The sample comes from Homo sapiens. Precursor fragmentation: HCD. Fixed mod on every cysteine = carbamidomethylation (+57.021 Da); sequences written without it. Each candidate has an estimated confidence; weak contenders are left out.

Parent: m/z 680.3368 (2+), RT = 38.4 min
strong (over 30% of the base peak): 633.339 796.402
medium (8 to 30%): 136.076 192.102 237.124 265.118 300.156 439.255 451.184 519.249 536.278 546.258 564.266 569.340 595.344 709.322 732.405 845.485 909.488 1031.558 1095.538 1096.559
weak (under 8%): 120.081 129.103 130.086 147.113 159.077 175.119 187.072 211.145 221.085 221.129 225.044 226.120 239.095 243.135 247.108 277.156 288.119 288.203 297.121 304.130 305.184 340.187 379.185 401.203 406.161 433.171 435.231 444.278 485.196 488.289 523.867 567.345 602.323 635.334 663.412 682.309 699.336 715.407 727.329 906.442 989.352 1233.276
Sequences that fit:
- YTGELYPTM[Oxidation]IR: 0.99
Share of listed intensity explained: 73% | Bond coverage: 7 of 10 | Protein: Solute carrier family 22 member 6 (SLC22A6, Q4U2R8) | Species: Homo sapiens | Precursor neutral mass: 1358.659 Da
Peak assignments:
175.119  y1
288.203  y2
536.278  y4
633.339  y5
796.402  y6
909.488  y7
1095.538  y9
265.118  b2
451.184  b4
564.266  b5
727.329  b6
569.340  y5-CH4SO
732.405  y6-CH4SO
845.485  y7-CH4SO
1031.558  y9-CH4SO
247.108  b2-H2O
304.130  b3-H2O
433.171  b4-H2O
546.258  b5-H2O
709.322  b6-H2O
237.124  a2
699.336  a6
159.077  TG internal
187.072  GE internal
243.135  EL internal
277.156  LY internal
288.119  TGE internal
300.156  GEL internal
401.203  TGEL internal
136.076  Y immonium